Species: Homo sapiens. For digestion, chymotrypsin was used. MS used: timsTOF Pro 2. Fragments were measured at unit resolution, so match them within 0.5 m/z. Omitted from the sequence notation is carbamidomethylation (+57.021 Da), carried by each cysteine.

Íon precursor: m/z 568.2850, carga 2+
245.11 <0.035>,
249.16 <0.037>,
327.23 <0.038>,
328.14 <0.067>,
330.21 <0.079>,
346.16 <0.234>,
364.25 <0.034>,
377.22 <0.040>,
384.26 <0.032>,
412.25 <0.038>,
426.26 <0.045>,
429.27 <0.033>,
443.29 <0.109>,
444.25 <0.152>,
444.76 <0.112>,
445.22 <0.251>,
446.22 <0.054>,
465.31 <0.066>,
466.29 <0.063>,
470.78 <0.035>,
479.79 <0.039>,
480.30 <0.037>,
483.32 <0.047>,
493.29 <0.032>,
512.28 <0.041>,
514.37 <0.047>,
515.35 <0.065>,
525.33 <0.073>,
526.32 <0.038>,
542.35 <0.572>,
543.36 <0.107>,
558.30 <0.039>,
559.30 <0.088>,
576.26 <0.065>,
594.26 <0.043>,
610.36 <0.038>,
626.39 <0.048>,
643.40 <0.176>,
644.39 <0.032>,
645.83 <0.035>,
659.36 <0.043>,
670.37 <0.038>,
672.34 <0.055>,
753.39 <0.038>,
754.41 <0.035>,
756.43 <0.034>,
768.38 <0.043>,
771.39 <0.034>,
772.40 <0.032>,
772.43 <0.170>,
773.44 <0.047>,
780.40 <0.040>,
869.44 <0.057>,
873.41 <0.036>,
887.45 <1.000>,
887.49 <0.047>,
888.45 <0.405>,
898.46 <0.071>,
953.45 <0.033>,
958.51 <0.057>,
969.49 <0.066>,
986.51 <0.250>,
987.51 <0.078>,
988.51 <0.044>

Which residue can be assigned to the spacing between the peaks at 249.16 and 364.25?
Gap of 115.09 observed, consistent with residue mass 115.03 for aspartate (D).

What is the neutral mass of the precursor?
A neutral mass of 1134.555 Da follows from (m/z − 1.00728) × 2.

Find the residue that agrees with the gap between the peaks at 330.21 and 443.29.
The distance between the peaks is 113.08, which fits the residue mass of leucine or isoleucine (L/I), 113.08.

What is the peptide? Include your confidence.
SKNLVTEDVM
Confidence in the match: 99%
Lower-ranked matches: -

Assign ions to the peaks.
249.16 = y2, 330.21 = b3, 346.16 = y3-H2O, 364.25 = y3, 426.26 = b4-NH3, 443.29 = b4, 444.25 = b8++, 493.29 = y4, 514.37 = a5, 525.33 = b5-NH3, 542.35 = b5, 543.36 = b5 M+1, 559.30 = prec-H2O++, 576.26 = y5-H2O, 594.26 = y5, 626.39 = b6-NH3, 643.40 = b6, 644.39 = b6 M+1, 772.43 = b7, 773.44 = b7 M+1, 869.44 = b8-H2O, 887.45 = b8, 958.51 = a9, 969.49 = b9-NH3, 986.51 = b9, 987.51 = b9 M+1

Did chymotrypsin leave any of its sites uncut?
Cleavage did not occur after L4; the total is 1.